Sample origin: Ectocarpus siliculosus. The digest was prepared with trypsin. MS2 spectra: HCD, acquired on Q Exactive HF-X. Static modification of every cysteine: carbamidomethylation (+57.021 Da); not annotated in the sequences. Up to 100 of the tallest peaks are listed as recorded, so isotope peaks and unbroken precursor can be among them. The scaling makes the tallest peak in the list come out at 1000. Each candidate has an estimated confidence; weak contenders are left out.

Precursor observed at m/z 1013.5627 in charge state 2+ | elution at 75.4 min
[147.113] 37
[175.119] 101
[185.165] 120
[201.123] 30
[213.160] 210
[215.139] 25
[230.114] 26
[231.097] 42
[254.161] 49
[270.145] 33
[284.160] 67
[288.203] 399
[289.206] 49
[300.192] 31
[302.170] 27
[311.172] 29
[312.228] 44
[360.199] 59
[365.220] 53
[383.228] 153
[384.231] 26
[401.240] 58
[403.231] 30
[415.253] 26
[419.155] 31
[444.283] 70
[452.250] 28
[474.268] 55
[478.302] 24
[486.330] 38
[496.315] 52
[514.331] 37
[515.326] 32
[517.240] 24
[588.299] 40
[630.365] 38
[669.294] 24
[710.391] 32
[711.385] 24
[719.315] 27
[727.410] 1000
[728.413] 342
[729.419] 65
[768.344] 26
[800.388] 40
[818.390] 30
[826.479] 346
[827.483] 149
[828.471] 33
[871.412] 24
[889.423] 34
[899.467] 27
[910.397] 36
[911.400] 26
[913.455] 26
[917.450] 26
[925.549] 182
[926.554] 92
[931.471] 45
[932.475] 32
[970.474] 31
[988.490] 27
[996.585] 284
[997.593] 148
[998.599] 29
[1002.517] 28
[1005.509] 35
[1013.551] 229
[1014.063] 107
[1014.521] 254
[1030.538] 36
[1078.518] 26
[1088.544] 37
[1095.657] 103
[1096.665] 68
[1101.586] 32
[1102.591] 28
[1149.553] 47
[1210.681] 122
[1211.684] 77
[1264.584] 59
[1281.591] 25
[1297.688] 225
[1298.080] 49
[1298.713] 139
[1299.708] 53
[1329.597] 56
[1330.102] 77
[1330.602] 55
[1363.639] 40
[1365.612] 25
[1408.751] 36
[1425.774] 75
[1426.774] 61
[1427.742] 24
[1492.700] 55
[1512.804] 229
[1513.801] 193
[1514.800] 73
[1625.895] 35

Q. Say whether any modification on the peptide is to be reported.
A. Nope.

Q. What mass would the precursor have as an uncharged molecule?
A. That works out to 2025.111 Da: (m/z − 1.00728) × 2.

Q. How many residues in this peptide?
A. 20 amino acid residues.

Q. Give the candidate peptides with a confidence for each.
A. IVSTLSQSDVAVVPGVADIR
Certainty: high, 99%

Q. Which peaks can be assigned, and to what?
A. 175.12 [y1], 288.20 [y2], 403.23 [y3], 474.27 [y4], 727.41 [y7], 826.48 [y8], 925.55 [y9], 996.59 [y10], 1095.66 [y11], 1210.68 [y12], 1425.77 [y14], 1512.80 [y15], 1625.90 [y16], 213.16 [b2], 300.19 [b3], 401.24 [b4], 931.47 [b9], 1030.54 [b10], 1101.59 [b11], 710.39 [y7-NH3], 1408.75 [y14-NH3], 383.23 [b4-H2O], 496.32 [b5-H2O], 185.17 [a2], 201.12 [LS internal], 215.14 [TL internal], 284.16 [STL-H2O internal], 302.17 [STL internal], 289.21 [y2 13C], 384.23 [b4-H2O 13C], 728.41 [y7 13C], 729.42 [y7 13C2], 827.48 [y8 13C], 926.55 [y9 13C], 932.48 [b9 13C], 997.59 [y10 13C], 998.60 [y10 13C2], 1096.67 [y11 13C], 1102.59 [b11 13C], 1211.68 [y12 13C], 1426.77 [y14 13C], 1513.80 [y15 13C], 1514.80 [y15 13C2]

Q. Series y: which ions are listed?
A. y1, y2, y3, y4, y7, y8, y9, y10, y11, y12, y14, y15 and y16.

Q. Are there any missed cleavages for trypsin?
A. No, none.